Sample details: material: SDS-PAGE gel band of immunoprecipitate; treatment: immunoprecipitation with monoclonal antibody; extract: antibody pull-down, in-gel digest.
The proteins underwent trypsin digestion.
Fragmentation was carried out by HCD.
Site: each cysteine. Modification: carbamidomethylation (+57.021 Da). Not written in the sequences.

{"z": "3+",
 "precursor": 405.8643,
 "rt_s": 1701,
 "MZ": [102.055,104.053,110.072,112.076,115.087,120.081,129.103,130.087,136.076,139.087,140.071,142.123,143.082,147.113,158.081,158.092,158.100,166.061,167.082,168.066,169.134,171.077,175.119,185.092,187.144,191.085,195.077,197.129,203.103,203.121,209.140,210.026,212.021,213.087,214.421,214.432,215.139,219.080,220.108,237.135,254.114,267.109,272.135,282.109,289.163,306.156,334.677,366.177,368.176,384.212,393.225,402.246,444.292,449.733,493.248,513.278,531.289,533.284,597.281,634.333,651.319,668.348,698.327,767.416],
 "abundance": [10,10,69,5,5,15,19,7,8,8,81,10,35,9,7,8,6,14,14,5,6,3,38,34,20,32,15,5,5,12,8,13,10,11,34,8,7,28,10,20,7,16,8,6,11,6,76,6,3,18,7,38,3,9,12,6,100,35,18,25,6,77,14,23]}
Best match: ETSMVHELNR (99%)
Modifications: none | Molecular formula: C49H82N16O18S | Theoretical neutral mass: 1214.5714 Da | Intensity explained: 54% | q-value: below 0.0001 | Stretches of unproven order: E1-T2
Annotation: 102.055: a1, 104.053: immonium M, 110.072: immonium H, 158.092: y1-NH3, 175.119: y1, 191.085: int. SM-CO, 203.103: a2, 209.140: int. VH-CO, 213.087: b2-H2O, 219.080: int. SM, 237.135: int. VH, 267.109: int. HE, 272.135: y2-NH3, 289.163: y2, 334.677: y5++, 366.177: int. VHE, 368.176: int. MVH, 384.212: y6++, 402.246: y3, 449.733: y7++, 493.248: y8++, 513.278: y4-H2O, 531.289: y4, 651.319: y5-NH3, 668.348: y5, 767.416: y6